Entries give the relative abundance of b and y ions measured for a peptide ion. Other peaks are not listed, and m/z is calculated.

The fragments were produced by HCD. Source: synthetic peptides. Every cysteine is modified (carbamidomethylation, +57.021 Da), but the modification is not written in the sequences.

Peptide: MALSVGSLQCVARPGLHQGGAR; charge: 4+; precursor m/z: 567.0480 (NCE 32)
975.5079(17) [y19^2]
931.9919(11) [y18^2]
892.4748(14) [y9]
882.4578(100) [y17^2]
853.9470(16) [y16^2]
810.4310(20) [y15^2]
753.8890(58) [y14^2]
689.8597(76) [y13^2]
688.3691(3) [y20^3]
650.6744(5) [y19^3]
625.3165(5) [y6]
621.6637(7) [y18^3]
609.8444(27) [y12^2]
588.6409(29) [y17^3]
569.6338(7) [y16^3]
560.3101(22) [y11^2]
540.6231(7) [y15^3]
524.7916(9) [y10^2]
502.9284(7) [y14^3]
502.2694(2) [b5]
488.2576(8) [y5]
446.7410(3) [y9^2]
403.2010(5) [b4]
360.1990(6) [y4]
316.1689(13) [b3]
203.0849(39) [b2]
175.1190(7) [y1]

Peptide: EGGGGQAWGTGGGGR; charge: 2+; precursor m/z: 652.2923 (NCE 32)
1174.5348(1) [y14]
1117.5133(2) [y13]
1060.4918(4) [y12]
1003.4704(7) [y11]
946.4490(7) [y10]
901.3799(1) [b10]
818.3904(55) [y9]
747.3533(78) [y8]
743.3107(2) [b8]
587.7711(1) [y14^2]
561.2739(100) [y7]
559.2603(1) [y13^2]
557.2314(6) [b7]
504.2525(15) [y6]
502.2389(1) [y11^2]
486.1943(4) [b6]
473.7281(1) [y10^2]
403.2048(21) [y5]
374.1803(1) [y8^2]
358.1357(2) [b5]
346.1833(6) [y4]
301.1143(1) [b4]
289.1619(3) [y3]
244.0928(1) [b3]
232.1404(2) [y2]
187.0713(2) [b2]
175.1190(2) [y1]

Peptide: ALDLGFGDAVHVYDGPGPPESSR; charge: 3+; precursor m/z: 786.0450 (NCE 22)
1086.5033(63) [y21^2]
1028.9897(29) [y20^2]
998.4537(8) [y10]
972.4478(100) [y19^2]
943.9370(36) [y18^2]
883.4268(11) [y9]
870.4028(41) [y17^2]
841.8921(7) [y16^2]
826.4053(4) [y8]
784.3786(6) [y15^2]
748.8600(10) [y14^2]
699.3259(10) [y13^2]
672.3311(7) [y6]
617.3293(10) [b6]
598.3090(3) [b12^2]
575.2784(3) [y5]
470.2609(10) [b5]
442.2170(4) [y9^2]
413.7063(11) [y8^2]
413.2395(14) [b4]
336.6692(7) [y6^2]
300.1554(52) [b3]
185.1284(21) [b2]
175.1190(3) [y1]

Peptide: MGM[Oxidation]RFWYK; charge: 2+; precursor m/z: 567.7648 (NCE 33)
1003.4818(8) [y7]
988.4168(19) [b7]
825.3535(36) [b6]
799.4250(7) [y5]
643.3239(4) [y4]
639.2742(11) [b5]
502.2446(12) [y7^2]
496.2554(6) [y3]
492.2057(8) [b4]
413.1804(13) [b6^2]
400.2161(3) [y5^2]
310.1761(46) [y2]
189.0692(5) [b2]
147.1128(100) [y1]